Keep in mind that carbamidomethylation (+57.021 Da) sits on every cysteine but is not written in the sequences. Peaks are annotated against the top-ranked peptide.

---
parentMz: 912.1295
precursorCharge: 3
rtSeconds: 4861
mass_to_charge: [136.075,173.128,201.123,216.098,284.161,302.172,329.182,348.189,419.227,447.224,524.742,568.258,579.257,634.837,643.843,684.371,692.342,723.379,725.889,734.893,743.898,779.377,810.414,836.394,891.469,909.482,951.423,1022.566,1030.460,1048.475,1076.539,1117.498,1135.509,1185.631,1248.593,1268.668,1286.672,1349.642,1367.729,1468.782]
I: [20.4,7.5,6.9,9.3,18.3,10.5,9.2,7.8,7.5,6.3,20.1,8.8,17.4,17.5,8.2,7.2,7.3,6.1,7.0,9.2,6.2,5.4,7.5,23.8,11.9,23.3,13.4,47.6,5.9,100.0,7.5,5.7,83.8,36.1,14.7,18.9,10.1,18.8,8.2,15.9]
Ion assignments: y4 348.19, y5 419.23, y6 579.26, y7 692.34, y8 779.38, y9 836.39, y10 951.42, y11 1048.48, y11++ 524.74, y12 1135.51, y12++ 568.26, y13 1248.59, y14 1349.64, b2 216.10, b3 329.18, b7 723.38, b8 810.41, b9 909.48, b10 1022.57, b11 1185.63, b12 1286.67, b12++ 643.84, b14++ 743.90, y11-H2O 1030.46, y12-H2O 1117.50, b9-H2O 891.47, b12-H2O 1268.67, b12-H2O++ 634.84, b13-H2O 1367.73, b13-H2O++ 684.37, b14-H2O 1468.78, b14-H2O++ 734.89, internal TV-CO 173.13, internal TV 201.12, internal TVT-H2O 284.16, internal TVT 302.17, Imm-Y 136.08
Peptide call: TNLVGHTSVLYTVTISPDGSLCASGGK 99%
PTMs: only the fixed ones
Calculated mass: 2733.3643 Da
Intensity explained: 97%
Backbone bonds with an ion: 19 of 26
From protein: Guanine nucleotide-binding protein (TGME49_216880, A0A125YYS0)
Residues: 191-217
Taxon: Toxoplasma gondii
Neutral mass: 2733.367 Da

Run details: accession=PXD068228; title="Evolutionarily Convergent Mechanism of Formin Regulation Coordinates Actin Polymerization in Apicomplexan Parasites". Source organism: Toxoplasma gondii ME49. Conditions of this sample: strain: ME49; extract: in-gel tryptic digest. Enzyme: trypsin. The spectra were recorded on Orbitrap Eclipse.